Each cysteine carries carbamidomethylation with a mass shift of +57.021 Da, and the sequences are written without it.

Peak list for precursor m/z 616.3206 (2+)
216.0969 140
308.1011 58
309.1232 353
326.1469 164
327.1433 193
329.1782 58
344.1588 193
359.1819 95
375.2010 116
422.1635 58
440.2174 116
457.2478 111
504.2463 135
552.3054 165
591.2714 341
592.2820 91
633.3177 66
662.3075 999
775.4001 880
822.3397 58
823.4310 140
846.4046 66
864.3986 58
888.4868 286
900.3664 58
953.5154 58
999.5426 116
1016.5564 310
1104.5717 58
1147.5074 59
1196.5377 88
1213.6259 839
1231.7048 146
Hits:
* QSQILASEAER (prob. 0.99)
Modifications: none
Chemical formula: C50H86N16O20
Theoretical neutral mass: 1230.6204 Da
Share of listed intensity explained: 59%
Bonds covered: 7 of 10
Precursor neutral mass: 1230.627 Da
Order taken from the database: Q1-S2, A9-R11
Annotated peaks:
662.31 y6
775.40 y7
591.27 y5
1016.56 y9
888.49 y8
344.16 b3
552.31 b5-H2O
326.15 b3-H2O
216.10 b2
504.25 y4
375.20 y3
440.22 b4-NH3
457.25 b4

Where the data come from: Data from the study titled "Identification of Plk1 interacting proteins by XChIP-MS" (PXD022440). Sampled organism(s): Xenopus laevis. Sample conditions: material: chromatin immunoprecipitate from sperm nuclei replicated in egg extract; extract: formaldehyde cross-linked chromatin immunoprecipitation, in-gel tryptic digest. Digest: trypsin. Analysis was carried out on TripleTOF 4600.